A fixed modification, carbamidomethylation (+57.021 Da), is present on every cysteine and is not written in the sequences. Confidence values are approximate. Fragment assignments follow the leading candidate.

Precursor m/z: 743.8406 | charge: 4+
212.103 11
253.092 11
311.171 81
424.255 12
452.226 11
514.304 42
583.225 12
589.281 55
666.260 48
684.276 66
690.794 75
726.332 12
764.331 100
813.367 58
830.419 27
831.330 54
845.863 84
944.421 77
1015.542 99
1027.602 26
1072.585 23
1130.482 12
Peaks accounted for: 212.103 is b2 | 311.171 is b3 | 424.255 is b4 | 452.226 is y3 | 589.281 is y4 | 690.794 is y10(2+) | 726.332 is y5 | 764.331 is y11(2+) | 813.367 is y6 | 845.863 is y12(2+) | 944.421 is y7 | 1130.482 is y8
Rank 1: NPVITLSEENGQYFSYWMSHHYNR [confident]
PTMs: none | Formula: C134H186N36O40S | Monoisotopic mass: 2971.3348 Da | Bond coverage: 12 of 23 | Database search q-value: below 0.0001 | Protein match: Uncharacterized protein (PP_0020, Q88RV9) | Taxon: Pseudomonas putida | Observed mass: 2971.333 Da

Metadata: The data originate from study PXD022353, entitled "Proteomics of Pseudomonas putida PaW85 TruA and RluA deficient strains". Sample source (organism): Pseudomonas putida KT2440. Experimental condition: strain: PaW85 (KT2440 isogenic); material: whole cells; genotype: wild type; medium: M9 glucose + casamino acids; time: mid-log phase. Proteins were proteolysed with trypsin. Data were collected on LTQ Orbitrap XL.